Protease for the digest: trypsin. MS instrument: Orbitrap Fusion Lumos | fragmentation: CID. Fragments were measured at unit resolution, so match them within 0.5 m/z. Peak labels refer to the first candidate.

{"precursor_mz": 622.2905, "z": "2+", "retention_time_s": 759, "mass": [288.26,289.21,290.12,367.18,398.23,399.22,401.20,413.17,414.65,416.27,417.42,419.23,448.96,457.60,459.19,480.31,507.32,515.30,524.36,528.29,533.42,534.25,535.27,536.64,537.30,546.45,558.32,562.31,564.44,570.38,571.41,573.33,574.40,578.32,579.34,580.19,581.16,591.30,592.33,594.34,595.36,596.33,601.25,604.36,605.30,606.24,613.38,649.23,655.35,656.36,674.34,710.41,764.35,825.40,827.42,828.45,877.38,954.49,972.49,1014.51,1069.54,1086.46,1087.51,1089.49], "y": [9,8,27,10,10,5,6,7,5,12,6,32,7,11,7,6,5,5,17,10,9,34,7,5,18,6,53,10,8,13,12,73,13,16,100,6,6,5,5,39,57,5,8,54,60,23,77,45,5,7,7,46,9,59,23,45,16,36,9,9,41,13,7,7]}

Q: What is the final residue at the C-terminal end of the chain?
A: Arginine, R.

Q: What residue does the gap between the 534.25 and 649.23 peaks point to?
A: A gap of 114.98 fits aspartate (D), residue mass 115.03.

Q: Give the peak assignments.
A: 290.12: y2; 419.23: y3; 534.25: y4; 649.23: y5; 764.35: y6; 877.38: y7; 367.18: b1; 480.31: b2; 595.36: b3; 710.41: b4; 825.40: b5; 954.49: b6; 1069.54: b7; 401.20: y3-H2O; 578.32: b3-NH3; 613.38: precursor-H2O++; 535.27: y4 isotope; 596.33: b3 isotope

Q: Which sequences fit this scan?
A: (tmt)-HLDDDEDR
ID confidence: 0.99
Lower-ranked matches: none

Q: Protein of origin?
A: Protein CASC3 (CASC3, O15234), residues 169 to 176.

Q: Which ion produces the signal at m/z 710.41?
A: Assignment for m/z 710.41: b4, i.e. the first 4 residues (HLDD), charge 1+.

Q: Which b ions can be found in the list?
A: b1, b2, b3, b4, b5, b6 and b7.